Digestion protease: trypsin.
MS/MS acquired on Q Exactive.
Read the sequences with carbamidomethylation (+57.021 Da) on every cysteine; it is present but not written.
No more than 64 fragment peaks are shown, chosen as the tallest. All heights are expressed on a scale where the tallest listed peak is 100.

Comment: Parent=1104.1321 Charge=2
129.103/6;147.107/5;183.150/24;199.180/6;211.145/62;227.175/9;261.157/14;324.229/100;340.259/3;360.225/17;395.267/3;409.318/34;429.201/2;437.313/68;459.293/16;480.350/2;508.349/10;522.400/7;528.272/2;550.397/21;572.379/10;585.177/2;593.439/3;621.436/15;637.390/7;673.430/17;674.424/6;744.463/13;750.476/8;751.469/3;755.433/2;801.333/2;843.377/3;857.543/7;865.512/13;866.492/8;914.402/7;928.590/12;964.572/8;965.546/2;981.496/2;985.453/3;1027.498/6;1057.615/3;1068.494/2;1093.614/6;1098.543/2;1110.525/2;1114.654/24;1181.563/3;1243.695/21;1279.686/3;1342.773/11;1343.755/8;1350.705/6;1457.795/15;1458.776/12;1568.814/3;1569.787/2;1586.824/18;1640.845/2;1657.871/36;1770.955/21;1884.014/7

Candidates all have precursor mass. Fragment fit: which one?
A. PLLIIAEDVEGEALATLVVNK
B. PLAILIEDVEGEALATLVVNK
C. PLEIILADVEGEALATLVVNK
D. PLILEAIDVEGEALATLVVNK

Select A (PLLIIAEDVEGEALATLVVNK). Matched b and y ions by option: 28 for A, 24 for B, 20 for C and 25 for D.

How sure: 99%
Annotation: 129.103: y1-H2O, 183.150: a2, 199.180: int. LL-CO, 211.145: b2, 227.175: int. LL, 261.157: y2, 324.229: b3, 340.259: int. LLI, 360.225: y3, 409.318: a4, 429.201: int. IAED, 437.313: b4, 459.293: y4, 522.400: a5, 550.397: b5, 572.379: y5, 593.439: a6, 621.436: b6, 673.430: y6, 744.463: y7, 750.476: b7, 857.543: y8, 865.512: b8, 928.590: y9, 964.572: b9, 1057.615: y10, 1093.614: b10, 1114.654: y11, 1243.695: y12, 1279.686: b12, 1342.773: y13, 1350.705: b13, 1457.795: y14, 1568.814: y15-H2O, 1569.787: y15-NH3, 1586.824: y15, 1640.845: y16-NH3, 1657.871: y16, 1770.955: y17, 1884.014: y18